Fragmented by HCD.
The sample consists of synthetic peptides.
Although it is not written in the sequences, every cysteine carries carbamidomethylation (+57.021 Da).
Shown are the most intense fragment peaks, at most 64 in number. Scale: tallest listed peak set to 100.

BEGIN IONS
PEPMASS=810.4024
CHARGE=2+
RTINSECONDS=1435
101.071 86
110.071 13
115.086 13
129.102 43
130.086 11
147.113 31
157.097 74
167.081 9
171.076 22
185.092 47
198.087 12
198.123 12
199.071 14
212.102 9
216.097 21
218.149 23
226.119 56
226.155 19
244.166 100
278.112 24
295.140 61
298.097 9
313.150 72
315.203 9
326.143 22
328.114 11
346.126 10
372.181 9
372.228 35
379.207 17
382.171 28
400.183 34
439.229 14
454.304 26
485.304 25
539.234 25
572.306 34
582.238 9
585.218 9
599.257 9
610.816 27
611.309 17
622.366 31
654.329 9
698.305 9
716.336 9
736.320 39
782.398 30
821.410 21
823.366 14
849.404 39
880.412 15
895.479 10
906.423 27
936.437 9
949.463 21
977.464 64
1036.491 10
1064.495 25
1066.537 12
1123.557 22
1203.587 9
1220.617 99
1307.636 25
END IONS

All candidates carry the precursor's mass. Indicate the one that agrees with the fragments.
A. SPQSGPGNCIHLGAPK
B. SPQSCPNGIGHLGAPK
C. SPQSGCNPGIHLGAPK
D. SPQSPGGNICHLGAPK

Candidate D, SPQSPGGNICHLGAPK. b and y ion matches: 15 for A, 13 for B, 13 for C and 17 for D.

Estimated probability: 99%
Identified fragments:
imm Q	101.07
imm H	110.07
y1-H2O	129.10
y1-NH3	130.09
y1	147.11
a2	157.10
b2-H2O	167.08
b2	185.09
int(QS-H2O)	198.09
int(PQ-CO)	198.12
int(PGG)	212.10
int(QS)	216.10
int(PQ)	226.12
y2-H2O	226.16
y2	244.17
b3-H2O	295.14
int(CH)	298.10
b3	313.15
y3	315.20
int(PGGN)	326.14
y4	372.23
int(HLGA)	379.21
b4-H2O	382.17
b4	400.18
int(PGGNI)	439.23
y5	485.30
int(PGGNIC)	599.26
y12(2+)	610.82
y6	622.37
y13(2+)	654.33
y7	782.40
y8	895.48
y10	1066.54
y11	1123.56
y12-NH3	1203.59
y12	1220.62
y13	1307.64